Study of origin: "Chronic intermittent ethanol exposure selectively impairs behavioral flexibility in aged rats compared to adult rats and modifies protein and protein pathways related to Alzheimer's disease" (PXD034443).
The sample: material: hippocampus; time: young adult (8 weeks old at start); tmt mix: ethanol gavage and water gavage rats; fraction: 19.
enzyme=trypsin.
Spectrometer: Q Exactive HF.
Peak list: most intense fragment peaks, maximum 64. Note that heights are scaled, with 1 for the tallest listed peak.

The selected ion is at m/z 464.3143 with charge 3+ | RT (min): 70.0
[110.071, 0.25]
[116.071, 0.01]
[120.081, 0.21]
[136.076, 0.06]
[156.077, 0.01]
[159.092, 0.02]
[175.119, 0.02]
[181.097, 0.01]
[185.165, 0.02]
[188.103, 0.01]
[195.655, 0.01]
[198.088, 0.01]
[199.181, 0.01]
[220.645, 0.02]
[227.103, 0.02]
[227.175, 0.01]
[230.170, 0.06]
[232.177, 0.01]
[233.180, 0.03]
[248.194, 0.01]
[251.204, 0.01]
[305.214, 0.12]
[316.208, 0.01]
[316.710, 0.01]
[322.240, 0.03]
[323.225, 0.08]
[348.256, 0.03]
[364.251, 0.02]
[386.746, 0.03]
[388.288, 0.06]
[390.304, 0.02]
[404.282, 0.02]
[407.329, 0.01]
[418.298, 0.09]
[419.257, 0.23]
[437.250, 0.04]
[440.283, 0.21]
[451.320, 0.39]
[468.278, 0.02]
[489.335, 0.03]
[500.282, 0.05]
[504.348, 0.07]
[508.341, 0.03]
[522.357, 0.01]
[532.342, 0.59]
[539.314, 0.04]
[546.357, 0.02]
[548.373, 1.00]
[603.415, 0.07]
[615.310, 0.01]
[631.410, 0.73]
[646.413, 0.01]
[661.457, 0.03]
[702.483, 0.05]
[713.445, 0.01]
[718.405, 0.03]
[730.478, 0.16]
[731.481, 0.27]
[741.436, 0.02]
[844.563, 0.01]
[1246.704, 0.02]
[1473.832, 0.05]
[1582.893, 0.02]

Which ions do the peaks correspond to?
305.214 (cleaved tag) | 419.257 (b1) | 451.320 (y1) | 504.348 (a2) | 532.342 (b2) | 548.373 (y2) | 603.415 (a3) | 631.410 (b3) | 661.457 (y3) | 702.483 (a4) | 713.445 (b4-17) | 730.478 (b4)

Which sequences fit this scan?
[TMTpro]-NLVVIPK[TMTpro]
ID confidence: confident, 99%

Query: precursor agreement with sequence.
That is an error of +0.4 ppm, since the calculated m/z is 464.3141.

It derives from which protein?
Aldo-keto reductase family 1 member B1 (Akr1b1, P07943), residues 257 to 263; the same sequence is also encoded elsewhere (other genes: 2).